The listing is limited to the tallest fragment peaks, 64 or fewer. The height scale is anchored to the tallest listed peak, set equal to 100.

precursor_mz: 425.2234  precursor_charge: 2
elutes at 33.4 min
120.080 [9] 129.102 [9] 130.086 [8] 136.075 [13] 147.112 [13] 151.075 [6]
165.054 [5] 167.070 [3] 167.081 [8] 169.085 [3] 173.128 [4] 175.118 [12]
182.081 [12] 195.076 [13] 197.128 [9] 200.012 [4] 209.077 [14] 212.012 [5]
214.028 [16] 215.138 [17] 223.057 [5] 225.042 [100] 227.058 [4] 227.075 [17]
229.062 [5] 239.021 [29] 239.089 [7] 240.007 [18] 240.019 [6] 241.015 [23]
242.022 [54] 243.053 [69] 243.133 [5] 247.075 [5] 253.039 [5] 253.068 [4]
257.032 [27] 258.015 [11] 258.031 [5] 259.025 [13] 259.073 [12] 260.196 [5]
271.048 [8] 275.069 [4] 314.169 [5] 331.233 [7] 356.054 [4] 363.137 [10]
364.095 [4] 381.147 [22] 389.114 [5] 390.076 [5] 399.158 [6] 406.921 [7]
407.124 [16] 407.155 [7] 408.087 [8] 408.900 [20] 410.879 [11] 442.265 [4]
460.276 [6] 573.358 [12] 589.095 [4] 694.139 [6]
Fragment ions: 147.11 y1, 260.20 y2, 331.23 y3, 460.28 y4, 573.36 y5, 129.10 y1-H2O, 130.09 y1-NH3, 442.27 y4-H2O, 259.07 b2-H2O
Putative peptide: EM(+15.99)LEALK (75%); alternatively EM(+15.99)IEALK (15%)

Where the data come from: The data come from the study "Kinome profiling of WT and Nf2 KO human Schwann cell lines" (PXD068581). The sample comes from Homo sapiens. Sample conditions: strain: hTERT ipn02.3 2lambda Schwann cell line; material: cultured Schwann cells; genotype: NF2 knockout; clone: NF2 knockout clone 3; medium: DMEM with 10% fetal bovine serum; extract: multiplexed kinase inhibitor bead (MIB) enrichment. Peptides were generated by digestion with trypsin. The mass spectrometer used was Q Exactive HF, with HCD as the fragmentation method.